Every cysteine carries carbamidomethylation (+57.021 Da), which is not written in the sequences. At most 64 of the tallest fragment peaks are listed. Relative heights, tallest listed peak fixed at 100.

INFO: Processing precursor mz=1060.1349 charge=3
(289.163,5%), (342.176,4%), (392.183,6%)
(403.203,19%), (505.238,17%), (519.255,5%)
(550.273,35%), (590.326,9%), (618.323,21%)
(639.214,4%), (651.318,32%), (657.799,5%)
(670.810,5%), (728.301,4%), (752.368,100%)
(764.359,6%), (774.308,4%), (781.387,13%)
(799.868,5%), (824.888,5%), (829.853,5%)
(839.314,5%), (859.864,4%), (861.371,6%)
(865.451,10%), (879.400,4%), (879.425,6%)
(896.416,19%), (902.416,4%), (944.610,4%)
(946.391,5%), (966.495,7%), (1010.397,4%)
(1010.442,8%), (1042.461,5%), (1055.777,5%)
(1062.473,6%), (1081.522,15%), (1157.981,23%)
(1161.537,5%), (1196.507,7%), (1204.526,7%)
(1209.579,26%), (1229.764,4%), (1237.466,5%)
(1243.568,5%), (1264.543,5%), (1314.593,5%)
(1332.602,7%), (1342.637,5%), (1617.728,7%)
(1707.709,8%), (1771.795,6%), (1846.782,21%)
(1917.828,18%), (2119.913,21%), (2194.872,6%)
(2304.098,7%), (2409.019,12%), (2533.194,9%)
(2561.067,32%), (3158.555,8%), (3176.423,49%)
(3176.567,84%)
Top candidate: VQNYIYDYTTAQCSMMQDTITTFNNR - near certain, 99%
Modified residues: only the fixed ones | Bonds covered: 20 of 25 | Residues whose order the peaks leave open: V1-N3, C13-S14, N25-R26
Assigned peaks: 752.37 (y6+) | 550.27 (y4+) | 2561.07 (y21+) | 651.32 (y5+) | 1209.58 (y10+) | 618.32 (b5+) | 1846.78 (y15+) | 2119.91 (y18+) | 896.42 (b7+) | 403.20 (y3+) | 1917.83 (y16+) | 505.24 (b4+) | 1081.52 (y9+) | 781.39 (b6+) | 2409.02 (b20-H2O+) | 865.45 (y7+) | 590.33 (a5+) | 1707.71 (b14+) | 1332.60 (b11+) | 966.50 (y8+) | 764.36 (b6-NH3+) | 392.18 (IYD internal) | 2194.87 (b18-H2O+) | 519.26 (QNYI internal) | 670.81 (y11++) | 289.16 (y2+) | 1314.59 (b11-H2O+) | 1042.46 (b8-NH3+) | 1243.57 (b10-H2O+) | 859.86 (y14++) | 342.18 (b3+)

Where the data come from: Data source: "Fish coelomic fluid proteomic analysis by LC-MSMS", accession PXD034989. Enzyme: trypsin. Data acquired on timsTOF Pro.